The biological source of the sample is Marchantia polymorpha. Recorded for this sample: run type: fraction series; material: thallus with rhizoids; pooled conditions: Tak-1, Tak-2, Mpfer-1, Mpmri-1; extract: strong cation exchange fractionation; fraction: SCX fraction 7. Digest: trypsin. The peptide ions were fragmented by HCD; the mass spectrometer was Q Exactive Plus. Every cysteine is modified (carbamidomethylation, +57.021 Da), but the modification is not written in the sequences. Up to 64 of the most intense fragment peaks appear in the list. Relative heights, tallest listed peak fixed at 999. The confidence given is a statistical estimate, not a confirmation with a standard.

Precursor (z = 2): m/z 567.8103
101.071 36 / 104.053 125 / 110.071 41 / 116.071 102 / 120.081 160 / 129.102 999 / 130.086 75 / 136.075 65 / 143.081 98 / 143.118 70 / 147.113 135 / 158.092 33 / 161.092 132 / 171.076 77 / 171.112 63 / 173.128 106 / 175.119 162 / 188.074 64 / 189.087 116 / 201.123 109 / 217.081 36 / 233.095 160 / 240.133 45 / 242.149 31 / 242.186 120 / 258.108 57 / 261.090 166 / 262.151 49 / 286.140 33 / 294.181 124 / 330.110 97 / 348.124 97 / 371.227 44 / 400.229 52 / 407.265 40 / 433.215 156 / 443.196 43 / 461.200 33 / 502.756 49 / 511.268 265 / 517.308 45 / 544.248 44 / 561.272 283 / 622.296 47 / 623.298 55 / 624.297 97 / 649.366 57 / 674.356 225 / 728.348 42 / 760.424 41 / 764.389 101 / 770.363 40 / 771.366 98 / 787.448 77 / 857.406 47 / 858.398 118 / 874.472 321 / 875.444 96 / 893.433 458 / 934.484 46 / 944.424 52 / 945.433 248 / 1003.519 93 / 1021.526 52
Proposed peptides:
#1 LKEDGNALFK (prob. 99%)
Modifications: none | Chemical formula: C51H83N13O16 | Precursor mass error: -1.8 ppm | Intensity explained: 39% | Bonds covered: 7 of 9 | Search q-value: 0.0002 | From protein: peptidylprolyl isomerase (AXG93_2490s1560, A0A176W7I9) | Protein positions: 409-418 | Organism: Marchantia polymorpha | Measured neutral mass: 1133.606 Da
Annotation: imm. F = 120.081, y1-H2O = 129.102, y1-NH3 = 130.086, y1 = 147.113, b2 = 242.186, y2 = 294.181, b3 = 371.227, y3 = 407.265, y9-NH3++ = 502.756, y9++ = 511.268, y6 = 649.366, b7 = 728.348, y7 = 764.389, y8 = 893.433, y9-H2O = 1003.519, y9 = 1021.526